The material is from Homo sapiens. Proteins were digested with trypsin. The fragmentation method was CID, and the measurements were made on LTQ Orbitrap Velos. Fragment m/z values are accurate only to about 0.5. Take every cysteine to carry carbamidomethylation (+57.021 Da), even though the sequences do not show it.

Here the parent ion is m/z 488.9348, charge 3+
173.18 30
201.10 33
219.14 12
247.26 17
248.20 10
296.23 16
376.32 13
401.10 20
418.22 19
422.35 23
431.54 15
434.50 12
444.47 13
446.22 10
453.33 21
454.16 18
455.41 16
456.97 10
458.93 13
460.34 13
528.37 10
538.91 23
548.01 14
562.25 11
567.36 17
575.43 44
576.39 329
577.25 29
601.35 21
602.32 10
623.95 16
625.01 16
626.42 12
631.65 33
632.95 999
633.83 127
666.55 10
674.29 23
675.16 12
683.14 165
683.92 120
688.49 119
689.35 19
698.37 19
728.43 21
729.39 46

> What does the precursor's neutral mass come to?
Multiplying (m/z − 1.00728) by 3 gives a neutral mass of 1463.783 Da.

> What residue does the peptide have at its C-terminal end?
That is arginine (R).

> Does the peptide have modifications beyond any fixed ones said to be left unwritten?
Yes, specifically a heavy SILAC label on R13.

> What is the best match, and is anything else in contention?
VTLGQMHGLLTER[Label:13C(6)15N(4)]
Match confidence: 0.99
Not ruled out: none

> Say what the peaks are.
- 632.95: y11 2+
- 422.35: y11 3+
- 683.14: y12 2+
- 201.10: b2
- 538.91: y9-H2O 2+
- 173.18: a2
- 576.39: y10 2+ or b11 2+

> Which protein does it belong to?
[Pyruvate dehydrogenase [acetyl-transferring]]-phosphatase 1, mitochondrial (PDP1, Q9P0J1), residues 453 to 465.

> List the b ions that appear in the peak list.
b2.